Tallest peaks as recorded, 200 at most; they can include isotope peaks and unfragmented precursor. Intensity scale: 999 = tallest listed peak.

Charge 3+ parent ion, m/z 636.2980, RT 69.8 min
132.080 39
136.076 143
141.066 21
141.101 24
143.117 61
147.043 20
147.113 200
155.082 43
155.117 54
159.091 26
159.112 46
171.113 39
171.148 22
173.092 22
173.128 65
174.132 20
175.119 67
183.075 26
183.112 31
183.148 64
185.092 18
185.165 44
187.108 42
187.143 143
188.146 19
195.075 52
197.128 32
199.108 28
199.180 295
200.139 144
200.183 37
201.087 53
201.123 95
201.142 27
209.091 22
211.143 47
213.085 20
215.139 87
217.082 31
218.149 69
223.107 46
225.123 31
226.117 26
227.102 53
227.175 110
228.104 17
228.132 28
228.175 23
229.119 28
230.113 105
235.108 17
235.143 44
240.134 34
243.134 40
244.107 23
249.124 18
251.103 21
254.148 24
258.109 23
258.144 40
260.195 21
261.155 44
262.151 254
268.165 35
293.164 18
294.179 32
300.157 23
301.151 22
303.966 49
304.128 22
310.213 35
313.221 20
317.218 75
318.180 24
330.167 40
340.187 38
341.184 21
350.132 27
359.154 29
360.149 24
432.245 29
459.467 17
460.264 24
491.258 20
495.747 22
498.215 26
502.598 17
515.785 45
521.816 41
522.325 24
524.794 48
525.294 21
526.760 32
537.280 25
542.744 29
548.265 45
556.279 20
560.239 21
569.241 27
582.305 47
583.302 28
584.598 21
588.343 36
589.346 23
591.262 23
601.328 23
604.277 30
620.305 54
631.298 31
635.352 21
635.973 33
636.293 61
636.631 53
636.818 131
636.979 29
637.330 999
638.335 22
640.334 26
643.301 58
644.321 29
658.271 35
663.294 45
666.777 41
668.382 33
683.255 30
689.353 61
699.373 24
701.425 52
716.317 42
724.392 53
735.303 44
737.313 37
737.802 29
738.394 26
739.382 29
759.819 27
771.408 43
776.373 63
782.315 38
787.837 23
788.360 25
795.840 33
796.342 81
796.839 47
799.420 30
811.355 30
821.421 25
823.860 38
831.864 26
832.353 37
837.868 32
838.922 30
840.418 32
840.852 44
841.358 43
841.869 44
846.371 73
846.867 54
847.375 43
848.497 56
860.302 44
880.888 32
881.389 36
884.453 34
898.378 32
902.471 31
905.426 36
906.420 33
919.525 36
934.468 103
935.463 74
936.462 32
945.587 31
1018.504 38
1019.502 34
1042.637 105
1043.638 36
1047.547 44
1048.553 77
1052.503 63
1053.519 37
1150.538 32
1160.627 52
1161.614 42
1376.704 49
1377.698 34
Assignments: 147.113 = y1 +K, 218.149 = y2 +A, 317.218 = y3 +V, 159.112 = y3^2+, 432.245 = y4 +D, 588.343 = y5 +R, 701.425 = y6 +I, 848.497 = y7 +F, 919.525 = y8 +A, 460.264 = y8^2+, 524.794 = y9^2+ +E, 582.305 = y10^2+ +D, 840.852 = y14^2+, 227.175 = b2 +LL, 795.840 = b13^2+, 880.888 = b15^2+ +VA, 200.139 = y2-H2O, 201.123 = y2-NH3, 515.785 = y9-H2O^2+, 831.864 = y14-H2O^2+, 832.353 = y14-NH3^2+, 199.180 = a2, 636.293 = prec^3+, 136.076 = imm(Y), 200.183 = a2 iso1, 525.294 = y9^2+ iso1, 589.346 = y5 iso1, 636.631 = prec^3+ iso1, 841.358 = y14^2+ iso1, 881.389 = b15^2+ iso1
Candidate sequences:
#1 LLSYVDDEAFIRDVAK and an iron(III) ion in place of three protons (+52.911 Da), position not fixed by the fragments: 90%
Observed mass: 1905.872 Da

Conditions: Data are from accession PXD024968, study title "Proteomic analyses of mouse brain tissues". The biological source of the sample is Mus musculus. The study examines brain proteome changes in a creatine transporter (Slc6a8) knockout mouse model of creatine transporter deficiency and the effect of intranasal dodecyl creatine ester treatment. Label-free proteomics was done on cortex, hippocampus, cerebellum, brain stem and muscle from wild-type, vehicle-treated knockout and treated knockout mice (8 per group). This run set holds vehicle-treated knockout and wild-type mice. Proteins were proteolysed with trypsin. The spectra come from Q Exactive HF, and fragmentation was by HCD.